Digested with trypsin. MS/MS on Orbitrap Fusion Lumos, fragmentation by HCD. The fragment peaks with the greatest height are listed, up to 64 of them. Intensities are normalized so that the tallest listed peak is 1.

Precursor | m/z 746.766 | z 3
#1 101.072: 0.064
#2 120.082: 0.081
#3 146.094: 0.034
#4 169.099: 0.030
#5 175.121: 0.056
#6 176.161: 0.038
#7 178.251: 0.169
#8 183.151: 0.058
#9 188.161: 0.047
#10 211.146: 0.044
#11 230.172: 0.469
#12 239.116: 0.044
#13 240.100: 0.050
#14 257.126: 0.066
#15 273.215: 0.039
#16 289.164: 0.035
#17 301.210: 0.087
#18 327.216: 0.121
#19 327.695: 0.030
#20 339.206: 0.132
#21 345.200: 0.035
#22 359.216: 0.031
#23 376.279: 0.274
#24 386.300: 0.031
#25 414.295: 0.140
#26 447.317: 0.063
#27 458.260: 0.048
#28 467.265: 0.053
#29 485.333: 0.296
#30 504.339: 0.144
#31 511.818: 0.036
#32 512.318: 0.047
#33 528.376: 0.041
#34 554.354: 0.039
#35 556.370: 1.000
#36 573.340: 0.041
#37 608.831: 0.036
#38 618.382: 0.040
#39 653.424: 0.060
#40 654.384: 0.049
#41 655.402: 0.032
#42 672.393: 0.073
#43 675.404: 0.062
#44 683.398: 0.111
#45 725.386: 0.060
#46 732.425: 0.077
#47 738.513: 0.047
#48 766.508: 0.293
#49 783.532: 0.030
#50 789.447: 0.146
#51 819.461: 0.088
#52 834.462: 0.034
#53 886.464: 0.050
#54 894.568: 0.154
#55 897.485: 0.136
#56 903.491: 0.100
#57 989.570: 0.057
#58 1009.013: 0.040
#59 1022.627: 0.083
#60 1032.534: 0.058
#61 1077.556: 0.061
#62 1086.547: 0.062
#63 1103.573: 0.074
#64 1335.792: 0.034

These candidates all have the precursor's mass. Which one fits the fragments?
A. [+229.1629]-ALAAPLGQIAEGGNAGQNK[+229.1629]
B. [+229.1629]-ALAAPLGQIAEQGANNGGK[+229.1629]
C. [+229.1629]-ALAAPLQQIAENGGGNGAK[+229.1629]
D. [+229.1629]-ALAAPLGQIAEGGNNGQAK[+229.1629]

C

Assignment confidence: very high, 99%
Assignments: 101.072 (Q immonium), 169.099 (int(AP)), 183.151 (int(PL-28)), 211.146 (int(PL)), 230.172 (tag ion), 257.126 (int(QQ)), 273.215 (a1), 301.210 (b1), 339.206 (int(PLQ)), 376.279 (y1), 386.300 (a2), 414.295 (b2), 447.317 (y2), 467.265 (int(PLQQ)), 485.333 (b3), 504.339 (y3), 528.376 (a4), 556.370 (b4), 608.831 (y11^2), 618.382 (y4), 653.424 (b5), 675.404 (y5), 732.425 (y6), 738.513 (a6), 766.508 (b6), 789.447 (y7), 886.464 (y8-17), 894.568 (b7), 903.491 (y8), 1022.627 (b8), 1032.534 (y9), 1086.547 (y10-17), 1103.573 (y10), 1335.792 (b11)